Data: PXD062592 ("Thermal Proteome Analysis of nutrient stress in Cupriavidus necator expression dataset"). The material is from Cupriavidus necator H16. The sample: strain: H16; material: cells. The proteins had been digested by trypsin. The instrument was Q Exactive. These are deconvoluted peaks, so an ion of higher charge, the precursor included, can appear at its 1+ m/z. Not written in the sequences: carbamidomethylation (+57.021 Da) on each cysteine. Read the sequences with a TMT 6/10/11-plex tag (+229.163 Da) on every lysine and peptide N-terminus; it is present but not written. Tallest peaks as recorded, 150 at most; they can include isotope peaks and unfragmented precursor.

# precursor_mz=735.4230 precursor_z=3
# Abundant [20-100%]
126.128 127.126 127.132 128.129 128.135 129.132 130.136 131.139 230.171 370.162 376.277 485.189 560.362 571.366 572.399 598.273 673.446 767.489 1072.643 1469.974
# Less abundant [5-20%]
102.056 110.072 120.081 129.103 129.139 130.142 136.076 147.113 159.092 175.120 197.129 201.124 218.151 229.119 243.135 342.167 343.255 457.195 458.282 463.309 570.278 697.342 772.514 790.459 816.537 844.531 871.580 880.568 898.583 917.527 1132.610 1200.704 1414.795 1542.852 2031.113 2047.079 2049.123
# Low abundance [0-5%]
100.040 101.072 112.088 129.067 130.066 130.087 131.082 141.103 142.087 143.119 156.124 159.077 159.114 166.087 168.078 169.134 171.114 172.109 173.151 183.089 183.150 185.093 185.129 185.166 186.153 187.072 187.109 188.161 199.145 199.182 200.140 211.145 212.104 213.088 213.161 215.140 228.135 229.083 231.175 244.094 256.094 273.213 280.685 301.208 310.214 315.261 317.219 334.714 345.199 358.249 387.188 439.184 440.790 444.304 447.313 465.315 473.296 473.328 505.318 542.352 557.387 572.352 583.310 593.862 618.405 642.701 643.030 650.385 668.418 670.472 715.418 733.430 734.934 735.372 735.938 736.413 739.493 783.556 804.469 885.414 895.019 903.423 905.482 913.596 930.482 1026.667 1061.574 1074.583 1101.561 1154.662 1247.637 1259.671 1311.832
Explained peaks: 102.056: imm. E; 120.081: imm. F; 126.128: reporter ion; 127.126: reporter ion; 127.132: reporter ion; 128.129: reporter ion; 128.135: reporter ion; 129.132: reporter ion; 129.139: reporter ion; 130.136: reporter ion; 130.142: reporter ion; 131.139: reporter ion; 230.171: intact tag; 231.175: intact tag+i; 315.261: a1; 343.255: b1; 376.277: y1; 458.282: b2; 571.366: b3; 668.418: b4; 739.493: a5; 767.489: b5; 880.568: b6
Peptide: LN(+0.98)IPVIFVSGGPM(+15.99)EAGK
Confidence: speculative, 35%
Other contenders: another sequence or form (fair, 65%)